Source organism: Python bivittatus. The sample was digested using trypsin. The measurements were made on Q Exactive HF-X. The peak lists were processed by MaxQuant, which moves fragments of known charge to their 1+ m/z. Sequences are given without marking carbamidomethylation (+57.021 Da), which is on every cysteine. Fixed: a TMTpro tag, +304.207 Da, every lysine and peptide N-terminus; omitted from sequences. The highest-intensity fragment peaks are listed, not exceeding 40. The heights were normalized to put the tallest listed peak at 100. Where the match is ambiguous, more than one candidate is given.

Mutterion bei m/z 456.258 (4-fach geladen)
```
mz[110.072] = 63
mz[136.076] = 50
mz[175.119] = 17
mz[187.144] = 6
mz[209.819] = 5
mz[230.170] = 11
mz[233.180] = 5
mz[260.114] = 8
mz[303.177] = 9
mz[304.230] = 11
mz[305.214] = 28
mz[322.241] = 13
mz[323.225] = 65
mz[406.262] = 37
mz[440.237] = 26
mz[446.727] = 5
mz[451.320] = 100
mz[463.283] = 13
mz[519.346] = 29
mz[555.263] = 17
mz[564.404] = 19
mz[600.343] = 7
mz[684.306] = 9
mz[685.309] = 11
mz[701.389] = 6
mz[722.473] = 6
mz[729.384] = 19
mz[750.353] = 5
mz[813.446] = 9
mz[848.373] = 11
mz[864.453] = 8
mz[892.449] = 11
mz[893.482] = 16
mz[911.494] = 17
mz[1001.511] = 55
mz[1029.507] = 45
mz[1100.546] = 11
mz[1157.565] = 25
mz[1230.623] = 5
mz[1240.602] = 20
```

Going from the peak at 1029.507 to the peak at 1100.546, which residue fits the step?
Peak-to-peak difference 71.039; matches alanine (A), residue mass 71.037.

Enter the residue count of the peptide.
It contains 11 residues.

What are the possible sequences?
GTHEYHAGTIK, firm

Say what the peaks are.
imm H 110.072 | imm Y 136.076 | whole tag 305.214 | b5 2+ 446.727 | y1 451.320 | b2 463.283 | y2 564.404 | b3 600.343 | a4 701.389 | y4 722.473 | b4 729.384 | a5 864.453 | b5 892.449 | a6 1001.511 | b6 1029.507 | b7 1100.546 | b8 1157.565 | b9-H2O 1240.602

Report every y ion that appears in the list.
y1, y2 and y4.